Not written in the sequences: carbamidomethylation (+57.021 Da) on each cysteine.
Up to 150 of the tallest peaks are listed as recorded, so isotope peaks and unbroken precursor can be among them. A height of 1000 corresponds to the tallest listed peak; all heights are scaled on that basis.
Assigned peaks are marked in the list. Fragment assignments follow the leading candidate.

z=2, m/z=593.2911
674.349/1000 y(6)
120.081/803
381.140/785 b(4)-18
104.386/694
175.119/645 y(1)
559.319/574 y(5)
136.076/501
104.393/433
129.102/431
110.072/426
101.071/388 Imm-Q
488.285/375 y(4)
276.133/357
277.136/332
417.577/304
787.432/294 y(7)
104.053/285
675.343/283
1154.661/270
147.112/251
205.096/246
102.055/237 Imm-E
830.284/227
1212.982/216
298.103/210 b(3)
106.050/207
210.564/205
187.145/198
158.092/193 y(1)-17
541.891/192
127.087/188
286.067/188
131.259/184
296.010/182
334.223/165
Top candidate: [Gln->pyro-Glu]-QDATLDAAIER
Conf.: 0.99
Calculated monoisotopic mass: 1184.5673 Da; Precursor error: +0.3 ppm; Explained intensity: 38%; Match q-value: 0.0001; Protein match: Methionine aminotransferase (L490_4845, A0ABR4RG35); Location: 374-384; Organism: Bordetella bronchiseptica; Measured neutral mass: 1184.568 Da; Residues whose order the peaks leave open: Q1-A3, A8-E10

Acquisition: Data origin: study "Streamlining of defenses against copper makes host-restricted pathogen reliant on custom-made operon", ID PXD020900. Sample: Bordetella bronchiseptica. Sample conditions: material: cells; medium: Stainer-Scholte medium. Protein digestion was performed with trypsin. Spectra from Q Exactive.